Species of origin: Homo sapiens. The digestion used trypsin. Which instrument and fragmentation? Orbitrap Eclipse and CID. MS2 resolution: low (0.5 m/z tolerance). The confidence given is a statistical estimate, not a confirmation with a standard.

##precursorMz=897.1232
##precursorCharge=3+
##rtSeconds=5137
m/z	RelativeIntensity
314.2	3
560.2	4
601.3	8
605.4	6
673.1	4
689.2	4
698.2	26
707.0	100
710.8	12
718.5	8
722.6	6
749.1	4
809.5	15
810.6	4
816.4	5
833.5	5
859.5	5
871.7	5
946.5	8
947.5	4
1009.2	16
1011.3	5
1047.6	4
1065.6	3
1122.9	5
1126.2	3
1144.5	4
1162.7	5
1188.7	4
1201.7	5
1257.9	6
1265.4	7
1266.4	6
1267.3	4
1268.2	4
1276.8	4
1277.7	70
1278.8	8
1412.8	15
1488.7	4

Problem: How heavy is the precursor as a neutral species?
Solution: In daltons, 2688.348, from (m/z − 1.00728) × 3.

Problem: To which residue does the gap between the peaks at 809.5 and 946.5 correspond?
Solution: The step is 137.0; histidine (H) has residue mass 137.1 and matches it.

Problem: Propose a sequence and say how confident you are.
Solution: (+42.01)-AEAMDLGK(+304.21)DPNGPTHSSTLFVR
Confidence in the match: almost certain

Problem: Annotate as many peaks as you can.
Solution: {"y6": 722.6, "y7 +S": 809.5, "y8 +H": 946.5, "y9 +T": 1047.6, "y11 +GP": 1201.7, "y11++": 601.3, "y13 +PN": 1412.8, "y13++": 707.0, "y16++ +GK(+304.21)D": 1009.2, "y17++ +L": 1065.6, "y17+++": 710.8, "y19++ +MD": 1188.7, "y21+++ +EA": 859.5, "b3 +(+42.01)-AEA": 314.2, "b5 +MD": 560.2, "b8 +LGK(+304.21)": 1162.7, "b9 +D": 1277.7, "b11 +PN": 1488.7, "y13-H2O++": 698.2, "b19-H2O++": 1126.2, "y7 isotope": 810.6, "y8 isotope": 947.5, "b9 isotope": 1278.8}

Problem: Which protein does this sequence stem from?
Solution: Telomeric repeat-binding factor 2-interacting protein 1 (TERF2IP, Q9NYB0), residues 2 to 23.

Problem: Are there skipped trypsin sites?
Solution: n = 1; after K8.

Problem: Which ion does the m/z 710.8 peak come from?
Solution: That peak, m/z 710.8, is y17+++: the last 17 residues (LGKDPNGPTHSSTLFVR), charge 3+.